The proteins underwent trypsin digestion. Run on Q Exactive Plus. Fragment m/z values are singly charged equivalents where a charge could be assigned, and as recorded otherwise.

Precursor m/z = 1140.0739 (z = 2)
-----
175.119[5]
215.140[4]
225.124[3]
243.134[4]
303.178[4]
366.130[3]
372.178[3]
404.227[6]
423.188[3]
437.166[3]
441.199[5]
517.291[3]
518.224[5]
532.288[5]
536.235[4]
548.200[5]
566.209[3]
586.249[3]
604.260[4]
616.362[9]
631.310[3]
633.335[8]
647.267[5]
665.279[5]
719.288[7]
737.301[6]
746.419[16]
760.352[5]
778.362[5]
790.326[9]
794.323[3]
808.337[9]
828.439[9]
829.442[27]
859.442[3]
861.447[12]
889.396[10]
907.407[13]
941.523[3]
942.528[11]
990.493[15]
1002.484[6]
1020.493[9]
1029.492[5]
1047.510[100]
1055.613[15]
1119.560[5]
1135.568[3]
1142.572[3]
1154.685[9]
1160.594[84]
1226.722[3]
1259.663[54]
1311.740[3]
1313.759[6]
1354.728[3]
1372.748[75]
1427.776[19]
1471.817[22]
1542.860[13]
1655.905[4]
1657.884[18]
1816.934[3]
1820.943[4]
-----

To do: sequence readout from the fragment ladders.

The 2+ precursor at m/z 1140.0739 corresponds to a neutral mass of 2278.133 Da.

Take water plus a proton (19.018) as the start and read the y series from the C-terminus:
y1 175.119: +156.101 = R
y 303.178: +128.059 = a mass that would fit Q, or A + G
y 404.227: +101.049 = T
y 532.288: +128.061 = Q
y 633.335: +101.047 = T
y 746.419: +113.084 = L/I
y 861.447: +115.028 = D
y 990.493: +129.046 = E
y 1047.510: +57.017 = G
y 1160.594: +113.084 = L/I
y 1259.663: +99.069 = V
y 1372.748: +113.085 = L/I
y 1471.817: +99.069 = V
y 1542.860: +71.043 = A
y 1657.884: +115.024 = D
y 1820.943: +163.059 = Y
Spacing between the final y ion and MH+: 458.20 = an unresolved gap

b-ion ladder, read starting at the N-terminus, from a single proton (1.007):
b2 243.134: +242.127 = a mass that would fit E + L/I, or K + N
b3 372.178: +129.044 = E
b 737.301: +365.123 = an unresolved gap
b 808.337: +71.036 = A
b 907.407: +99.070 = V
b 1020.493: +113.086 = L/I
b 1119.560: +99.067 = V

Between the cleavages of b 372.178 and y 1820.943, by the precursor mass: 87.03 = S

Reading, N- to C-terminus: [242.127]ESYDAVLVLGEDLTQT[128.059]R (unresolved stretches are given as masses). Each L may be isoleucine.

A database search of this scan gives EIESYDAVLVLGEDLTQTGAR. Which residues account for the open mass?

EI accounts for the 242.127 gap (calc. 242.127).
GA accounts for the 128.059 gap (calc. 128.059).
The peptide's calculated mass is 2278.133 Da.

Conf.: 99%
Assigned peaks:
- y1+, 175.119
- a2+, 215.140
- b2-H2O+, 225.124
- b2+, 243.134
- y3+, 303.178
- internal SYD, 366.130
- b3+, 372.178
- y4+, 404.227
- internal SYDA, 437.166
- b4-H2O+, 441.199
- y5+, 532.288
- b5-H2O+, 604.260
- y6+, 633.335
- b6-H2O+, 719.288
- b6+, 737.301
- y7+, 746.419
- b7-H2O+, 790.326
- b7+, 808.337
- y16++, 829.442
- y8+, 861.447
- b8-H2O+, 889.396
- b8+, 907.407
- y9+, 990.493
- b9-H2O+, 1002.484
- b9+, 1020.493
- y10-H2O+, 1029.492
- y10+, 1047.510
- b10+, 1119.560
- y11+, 1160.594
- y12+, 1259.663
- y13-H2O+, 1354.728
- y13+, 1372.748
- y14+, 1471.817
- y15+, 1542.860
- y16+, 1657.884
- y17+, 1820.943